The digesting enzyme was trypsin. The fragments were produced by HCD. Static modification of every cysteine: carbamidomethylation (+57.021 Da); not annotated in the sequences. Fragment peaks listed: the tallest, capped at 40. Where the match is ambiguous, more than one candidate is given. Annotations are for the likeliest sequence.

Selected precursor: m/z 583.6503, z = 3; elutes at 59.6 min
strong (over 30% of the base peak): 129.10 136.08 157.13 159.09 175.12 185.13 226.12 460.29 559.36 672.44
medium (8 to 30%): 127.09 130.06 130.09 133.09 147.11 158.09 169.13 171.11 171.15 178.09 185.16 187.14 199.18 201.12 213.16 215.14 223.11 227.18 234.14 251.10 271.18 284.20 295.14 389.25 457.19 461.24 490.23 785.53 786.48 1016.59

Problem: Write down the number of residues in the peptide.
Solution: Peptide length = 16 residues.

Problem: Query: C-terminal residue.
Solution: Arginine, R.

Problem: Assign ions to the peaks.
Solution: 175.12 y1 +R | 389.25 y3 +TI | 460.29 y4 +A | 559.36 y5 +V | 672.44 y6 +I | 785.53 y7 +I | 1016.59 y9 +CA | 251.10 b2 +YS | 158.09 y1-NH3 | 271.18 y2-NH3 | 490.23 b5-H2O | 223.11 a2 | 157.13 int. AI-CO | 171.11 int. GL | 185.13 int. AI | 185.16 int. IV-CO | 187.14 int. TI-CO | 199.18 int. II-CO | 201.12 int. LS | 213.16 int. IV | 215.14 int. TI | 226.12 int. PQ | 227.18 int. II | 284.20 int. IVA | 457.19 int. PQCA | 136.08 immonium Y

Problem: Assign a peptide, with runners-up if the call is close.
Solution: YSGLSPQCAIIVATIR
Certainty: 99%

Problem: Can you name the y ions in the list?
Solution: y1, y3, y4, y5, y6, y7 and y9.

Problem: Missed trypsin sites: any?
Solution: No site was missed.

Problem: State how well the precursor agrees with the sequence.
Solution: Taking 583.6503 as the calculated m/z, the error equals 0.0 ppm.